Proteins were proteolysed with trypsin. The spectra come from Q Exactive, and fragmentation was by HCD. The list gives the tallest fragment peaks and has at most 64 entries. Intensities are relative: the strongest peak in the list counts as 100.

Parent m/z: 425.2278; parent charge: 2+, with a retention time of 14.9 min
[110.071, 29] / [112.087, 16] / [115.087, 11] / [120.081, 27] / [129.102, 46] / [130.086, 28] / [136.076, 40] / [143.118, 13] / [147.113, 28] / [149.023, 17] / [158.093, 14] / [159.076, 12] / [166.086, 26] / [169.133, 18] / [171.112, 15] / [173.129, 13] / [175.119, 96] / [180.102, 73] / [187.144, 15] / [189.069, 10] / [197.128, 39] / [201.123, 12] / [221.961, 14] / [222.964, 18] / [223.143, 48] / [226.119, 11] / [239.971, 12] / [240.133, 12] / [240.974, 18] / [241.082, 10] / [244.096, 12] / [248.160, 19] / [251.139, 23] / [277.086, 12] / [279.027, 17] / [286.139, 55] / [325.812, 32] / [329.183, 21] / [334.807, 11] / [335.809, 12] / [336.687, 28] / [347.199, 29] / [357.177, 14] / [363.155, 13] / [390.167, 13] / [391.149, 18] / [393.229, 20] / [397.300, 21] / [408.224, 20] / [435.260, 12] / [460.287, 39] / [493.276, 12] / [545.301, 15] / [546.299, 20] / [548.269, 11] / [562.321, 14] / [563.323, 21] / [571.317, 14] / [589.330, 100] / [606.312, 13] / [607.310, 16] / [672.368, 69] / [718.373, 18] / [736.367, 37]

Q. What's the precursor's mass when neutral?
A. The m/z less the proton mass (1.00728), all multiplied by 2, is 848.441 Da.

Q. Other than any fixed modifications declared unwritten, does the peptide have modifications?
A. Yes. The peptide carries the following: oxidation on M2.

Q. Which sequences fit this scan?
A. IM[+15.9949]ELATR (almost certain)

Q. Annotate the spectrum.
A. Imm-R-NH3 = 112.087, y1-NH3 = 158.093, y1 = 175.119, b2-CH4SO = 197.128, y3 = 347.199, b3 = 390.167, p-CH4SO(2+) = 393.229, y4 = 460.287, y5-H2O = 571.317, y5 = 589.330, y6-CH4SO = 672.368, y6 = 736.367

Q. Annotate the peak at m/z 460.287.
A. The signal at m/z 460.287 corresponds to y4, namely the last 4 residues (LATR), charge 1+.

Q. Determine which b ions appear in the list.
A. b3.

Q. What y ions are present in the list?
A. y1, y3, y4, y5 and y6.

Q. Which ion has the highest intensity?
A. At m/z 589.330: y5, corresponding to the last 5 residues (ELATR), charge 1+.